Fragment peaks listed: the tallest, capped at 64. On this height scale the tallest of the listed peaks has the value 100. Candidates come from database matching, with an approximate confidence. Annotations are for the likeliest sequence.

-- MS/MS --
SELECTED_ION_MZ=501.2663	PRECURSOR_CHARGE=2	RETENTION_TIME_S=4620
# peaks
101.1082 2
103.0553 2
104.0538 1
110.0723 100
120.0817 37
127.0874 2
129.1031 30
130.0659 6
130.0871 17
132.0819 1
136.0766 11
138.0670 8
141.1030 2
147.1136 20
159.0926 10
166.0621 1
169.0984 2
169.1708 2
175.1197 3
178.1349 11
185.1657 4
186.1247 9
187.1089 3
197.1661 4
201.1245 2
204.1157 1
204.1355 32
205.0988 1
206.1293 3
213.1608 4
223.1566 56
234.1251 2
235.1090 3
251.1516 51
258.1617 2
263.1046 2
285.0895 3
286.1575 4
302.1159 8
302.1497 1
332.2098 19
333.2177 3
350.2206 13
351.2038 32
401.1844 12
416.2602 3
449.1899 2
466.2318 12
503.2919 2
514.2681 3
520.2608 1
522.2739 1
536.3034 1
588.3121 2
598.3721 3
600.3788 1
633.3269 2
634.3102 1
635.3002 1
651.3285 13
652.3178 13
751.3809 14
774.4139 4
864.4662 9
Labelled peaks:
- y1, 147.1136
- y2, 204.1355
- y3, 351.2038
- y4, 466.2318
- y5, 652.3178
- y6, 751.3809
- y7, 864.4662
- b2, 251.1516
- b3, 350.2206
- b4, 536.3034
- b5, 651.3285
- y1-H2O, 129.1031
- y1-NH3, 130.0871
- y2-H2O, 186.1247
- y2-NH3, 187.1089
- b3-H2O, 332.2098
- a2, 223.1566
- internal LV-CO, 185.1657
- internal FG, 205.0988
- internal LV, 213.1608
- internal DF-CO, 235.1090
- internal VW-CO, 258.1617
- internal DF, 263.1046
- internal VW, 286.1575
- internal WD, 302.1159
- internal VWD, 401.1844
- internal LVWD, 514.2681
- immonium K, 101.1082
- immonium H, 110.0723
- immonium F, 120.0817
- immonium W, 159.0926
Best hit: HLVWDFGK (99%)
Precursor mass error: +5.0 ppm
Explained intensity: 85%
Bond coverage: 7 of 7
Protein match: Uncharacterized protein (CAALFM_C201690WA, Q5ALU6)
Protein positions: 140-147
Taxon: Candida albicans
Measured neutral mass: 1000.518 Da

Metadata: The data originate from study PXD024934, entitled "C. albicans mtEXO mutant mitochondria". Derived from Candida albicans. The digestion used trypsin. The fragmentation method was HCD, and the measurements were made on LTQ Orbitrap Elite.